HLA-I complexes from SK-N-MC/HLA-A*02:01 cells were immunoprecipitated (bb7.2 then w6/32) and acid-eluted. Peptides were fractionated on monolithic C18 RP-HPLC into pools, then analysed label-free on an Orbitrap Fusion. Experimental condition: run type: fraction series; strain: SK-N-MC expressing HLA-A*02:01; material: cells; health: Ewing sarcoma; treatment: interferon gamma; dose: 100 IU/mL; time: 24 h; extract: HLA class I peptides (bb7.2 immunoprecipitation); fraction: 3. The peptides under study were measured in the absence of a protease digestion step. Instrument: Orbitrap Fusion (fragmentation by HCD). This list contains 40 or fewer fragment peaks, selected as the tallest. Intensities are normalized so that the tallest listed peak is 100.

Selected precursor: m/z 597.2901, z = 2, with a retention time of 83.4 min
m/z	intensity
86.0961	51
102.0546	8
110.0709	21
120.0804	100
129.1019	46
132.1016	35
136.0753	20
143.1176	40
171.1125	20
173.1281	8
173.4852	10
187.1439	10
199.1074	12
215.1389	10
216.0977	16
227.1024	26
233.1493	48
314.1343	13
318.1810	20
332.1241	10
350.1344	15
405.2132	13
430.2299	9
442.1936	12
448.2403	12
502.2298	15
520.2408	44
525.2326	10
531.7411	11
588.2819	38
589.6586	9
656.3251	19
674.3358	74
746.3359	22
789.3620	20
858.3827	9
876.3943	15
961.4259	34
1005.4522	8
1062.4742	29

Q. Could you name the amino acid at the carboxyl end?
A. L/I, that is, leucine or isoleucine.

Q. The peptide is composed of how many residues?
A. The peptide has 11 residues.

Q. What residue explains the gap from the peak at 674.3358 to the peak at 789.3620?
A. Peak-to-peak difference 115.0262; matches aspartate (D), residue mass 115.0269.

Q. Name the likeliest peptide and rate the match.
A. GLFSDPESQTL
Confidence: 0.99

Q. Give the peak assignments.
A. 86.0961 = immonium L/I, 102.0546 = immonium E, 120.0804 = immonium F, 132.1016 = y1, 143.1176 = a2, 171.1125 = b2, 199.1074 = int(PE-CO), 215.1389 = y2-H2O, 216.0977 = int(SQ), 227.1024 = int(PE), 233.1493 = y2, 314.1343 = int(PES), 318.1810 = b3, 332.1241 = int(FSD-H2O), 350.1344 = int(FSD), 405.2132 = b4, 430.2299 = y4-H2O, 442.1936 = int(PESQ), 448.2403 = y4, 502.2298 = b5-H2O, 520.2408 = b5, 588.2819 = p-H2O(2+), 656.3251 = y6-H2O, 674.3358 = y6, 746.3359 = b7, 789.3620 = y7, 858.3827 = y8-H2O, 876.3943 = y8, 961.4259 = b9, 1005.4522 = y9-H2O, 1062.4742 = b10

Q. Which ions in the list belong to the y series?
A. y1, y2, y4, y6, y7 and y8.

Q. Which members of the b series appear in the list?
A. b2, b3, b4, b5, b7, b9 and b10.